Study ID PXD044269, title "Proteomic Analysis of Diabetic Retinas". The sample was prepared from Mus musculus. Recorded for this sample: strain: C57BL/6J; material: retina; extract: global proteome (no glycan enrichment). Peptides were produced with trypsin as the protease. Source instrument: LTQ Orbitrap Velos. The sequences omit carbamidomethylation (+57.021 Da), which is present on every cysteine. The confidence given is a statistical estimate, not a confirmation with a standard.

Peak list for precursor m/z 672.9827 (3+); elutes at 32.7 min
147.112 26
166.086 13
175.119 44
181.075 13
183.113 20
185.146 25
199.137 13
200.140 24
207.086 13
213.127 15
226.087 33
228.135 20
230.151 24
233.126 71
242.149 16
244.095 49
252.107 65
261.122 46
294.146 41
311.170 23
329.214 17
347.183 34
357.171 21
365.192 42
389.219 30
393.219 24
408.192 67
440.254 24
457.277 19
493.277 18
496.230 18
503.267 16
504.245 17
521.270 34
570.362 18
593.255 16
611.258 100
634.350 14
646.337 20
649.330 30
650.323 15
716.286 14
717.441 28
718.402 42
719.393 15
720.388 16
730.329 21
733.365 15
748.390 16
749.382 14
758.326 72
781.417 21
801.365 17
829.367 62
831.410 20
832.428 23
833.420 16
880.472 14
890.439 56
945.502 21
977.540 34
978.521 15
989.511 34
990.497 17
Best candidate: HNIMDFAM[Oxidation]PYFIQVM[Oxidation]K - 0.99
Molecular formula: C92H137N21O24S3 | Mass error: -2.2 ppm | Matched intensity: 47% | Backbone bonds with an ion: 12 of 15 | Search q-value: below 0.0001
Ion assignments: b5 = 611.26, b6 = 758.33, internal PYF = 408.19, b2 = 252.11, b7 = 829.37, b3 = 365.19, y2 = 294.15, b3-H2O = 347.18, y8-CH4SO = 977.54, y4 = 521.27, internal FIQ = 389.22, internal PYFIQ = 649.33, y1 = 147.11, y3 = 393.22, y6 = 781.42, a6 = 730.33, y4-CH4SO = 457.28, b4 = 496.23, y5-CH4SO = 570.36, y3-CH4SO = 329.21, y4-NH3 = 504.25, a7 = 801.37, b5-H2O = 593.26, y5 = 634.35